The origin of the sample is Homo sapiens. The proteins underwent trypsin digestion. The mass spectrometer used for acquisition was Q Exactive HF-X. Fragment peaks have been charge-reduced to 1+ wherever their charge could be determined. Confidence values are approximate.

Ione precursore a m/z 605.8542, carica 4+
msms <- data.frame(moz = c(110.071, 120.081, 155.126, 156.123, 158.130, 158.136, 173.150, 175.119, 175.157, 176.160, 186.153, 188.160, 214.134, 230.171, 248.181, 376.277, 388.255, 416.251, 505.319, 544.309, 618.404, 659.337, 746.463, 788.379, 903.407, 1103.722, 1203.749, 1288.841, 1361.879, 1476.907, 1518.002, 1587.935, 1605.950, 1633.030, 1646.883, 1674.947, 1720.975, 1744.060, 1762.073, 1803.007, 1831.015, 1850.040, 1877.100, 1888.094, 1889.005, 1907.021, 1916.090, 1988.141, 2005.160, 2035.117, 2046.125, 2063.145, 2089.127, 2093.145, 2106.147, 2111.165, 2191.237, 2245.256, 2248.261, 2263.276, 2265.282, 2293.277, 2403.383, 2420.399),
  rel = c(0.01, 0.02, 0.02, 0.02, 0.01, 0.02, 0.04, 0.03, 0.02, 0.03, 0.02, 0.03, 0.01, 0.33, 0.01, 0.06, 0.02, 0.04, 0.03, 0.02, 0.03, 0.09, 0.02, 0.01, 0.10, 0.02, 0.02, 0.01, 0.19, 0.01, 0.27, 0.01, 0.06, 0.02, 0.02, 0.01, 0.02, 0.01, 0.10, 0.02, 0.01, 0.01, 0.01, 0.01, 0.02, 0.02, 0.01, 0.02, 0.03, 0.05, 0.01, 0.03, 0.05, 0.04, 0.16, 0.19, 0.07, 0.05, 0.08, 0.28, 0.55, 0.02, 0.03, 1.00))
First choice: (+229.16)-WQDEDGK(+229.16)K(+229.16)QLEK(+229.16)
Estimated confidence: near certain, 99%
Elemental formula: C97[13C]16H182N22[15N]4O31; Calculated mass: 2419.3882 Da; Matched intensity: 50%; Backbone bonds with an ion: 10 of 11; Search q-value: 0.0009; From protein: Large ribosomal subunit protein uL3 (RPL3, P39023); Precursor neutral mass: 2419.388 Da; Residues the ladder does not order: G6-K7
Annotation: 376.28 [y1], 505.32 [y2], 618.40 [y3], 746.46 [y4], 1103.72 [y5], 1518.00 [y7], 1633.03 [y8], 1762.07 [y9], 1877.10 [y10], 2005.16 [y11], 416.25 [b1], 544.31 [b2], 659.34 [b3], 788.38 [b4], 903.41 [b5], 1674.95 [b8], 1803.01 [b9], 1916.09 [b10], 1744.06 [y9-H2O], 1988.14 [y11-NH3], 388.26 [a1], 1888.09 [a10], 2420.40 [prec], 230.17 [tag ion]